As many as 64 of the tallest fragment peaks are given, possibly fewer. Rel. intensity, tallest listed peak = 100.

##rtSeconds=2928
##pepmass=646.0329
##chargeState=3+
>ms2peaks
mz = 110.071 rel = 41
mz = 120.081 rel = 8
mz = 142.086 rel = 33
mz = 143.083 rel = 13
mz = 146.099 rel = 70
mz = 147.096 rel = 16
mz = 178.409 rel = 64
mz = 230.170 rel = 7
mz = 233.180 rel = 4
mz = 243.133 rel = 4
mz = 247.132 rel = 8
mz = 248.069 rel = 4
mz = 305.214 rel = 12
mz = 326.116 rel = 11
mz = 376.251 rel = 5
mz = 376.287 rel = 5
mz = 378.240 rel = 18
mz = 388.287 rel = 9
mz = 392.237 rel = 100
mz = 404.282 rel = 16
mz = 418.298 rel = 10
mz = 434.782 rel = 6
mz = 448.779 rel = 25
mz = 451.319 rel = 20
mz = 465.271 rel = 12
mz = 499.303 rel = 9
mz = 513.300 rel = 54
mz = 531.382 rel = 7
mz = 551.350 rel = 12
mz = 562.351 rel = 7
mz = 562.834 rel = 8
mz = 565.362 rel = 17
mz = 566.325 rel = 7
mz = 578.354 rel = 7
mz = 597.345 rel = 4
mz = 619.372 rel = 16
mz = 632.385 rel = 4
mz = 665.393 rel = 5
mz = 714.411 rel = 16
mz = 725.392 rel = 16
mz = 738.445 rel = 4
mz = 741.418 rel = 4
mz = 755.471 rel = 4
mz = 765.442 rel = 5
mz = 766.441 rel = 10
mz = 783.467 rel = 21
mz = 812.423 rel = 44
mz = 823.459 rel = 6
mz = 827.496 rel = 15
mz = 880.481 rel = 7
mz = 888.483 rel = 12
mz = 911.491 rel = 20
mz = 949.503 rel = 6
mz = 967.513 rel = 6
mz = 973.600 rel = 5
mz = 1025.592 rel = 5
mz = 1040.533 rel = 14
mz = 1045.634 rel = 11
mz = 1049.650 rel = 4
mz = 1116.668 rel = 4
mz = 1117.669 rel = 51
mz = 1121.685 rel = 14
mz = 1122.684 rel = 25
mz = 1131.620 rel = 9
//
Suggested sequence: [+304.2071]-ILDHLEVSC[+57.0215]NK[+304.2071]
Posterior probability: 99%
Other possibilities: none
PTMs: a TMTpro tag on the N-terminus, carbamidomethylation on C9 and a TMTpro tag on K11
Calculated mass: 1935.0745 Da
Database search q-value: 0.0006
Species: Homo sapiens
Stretches of unproven order: D3-H4
Labelled peaks:
immonium H 110.071
cleaved tag 305.214
b4(2+) 392.237
b1 418.298
b5(2+) 448.779
y1 451.319
b6(2+) 513.300
b2 531.382
b7(2+) 562.834
y2 565.362
b8-18(2+) 597.345
y3 725.392
a4 755.471
b4 783.467
y4 812.423
y5 911.491
b6 1025.592
y6 1040.533

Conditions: The sample is from Homo sapiens. Conditions of this sample: strain: HCT116; material: cell lysate; extract: soluble fraction after 48-58 °C heat gradient; multiplexed treatments: water control, O-acetyl-ADP-ribose, ADP-ribose, nicotinamide, NAD, AMP (1 mM each). The enzyme used for digestion was trypsin. Fragmentation by HCD; spectra measured on Orbitrap Fusion Lumos.